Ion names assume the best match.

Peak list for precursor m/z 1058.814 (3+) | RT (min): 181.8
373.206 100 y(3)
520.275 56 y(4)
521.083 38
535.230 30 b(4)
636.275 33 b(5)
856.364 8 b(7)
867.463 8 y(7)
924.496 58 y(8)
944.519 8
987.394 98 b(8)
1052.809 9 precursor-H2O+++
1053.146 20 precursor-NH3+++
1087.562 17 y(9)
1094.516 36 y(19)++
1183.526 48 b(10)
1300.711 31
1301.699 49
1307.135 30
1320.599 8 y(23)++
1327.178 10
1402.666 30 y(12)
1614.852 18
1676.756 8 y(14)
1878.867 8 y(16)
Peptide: SYFHTYGMPVLTTNC[+57.0215]SNNYGPLHFPEK
Match probability: 99%
Mods: carbamidomethylation on C15; Monoisotopic mass: 3173.4375 Da; Backbone bonds with an ion: 13 of 26; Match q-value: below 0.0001; Source protein: dTDP-glucose 4,6-dehydratase (rffG, Q88LZ1); Organism: Pseudomonas putida

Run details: The sample was sourced from Pseudomonas putida KT2440. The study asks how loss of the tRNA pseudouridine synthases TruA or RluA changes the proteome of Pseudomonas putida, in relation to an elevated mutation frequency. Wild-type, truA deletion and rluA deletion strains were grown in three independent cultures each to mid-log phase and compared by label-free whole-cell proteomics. The sample: strain: PaW85 (KT2440 isogenic); material: whole cells; genotype: wild type; medium: M9 glucose + casamino acids; time: mid-log phase. Enzymatic digestion was performed using trypsin. For these measurements the instrument was LTQ Orbitrap XL.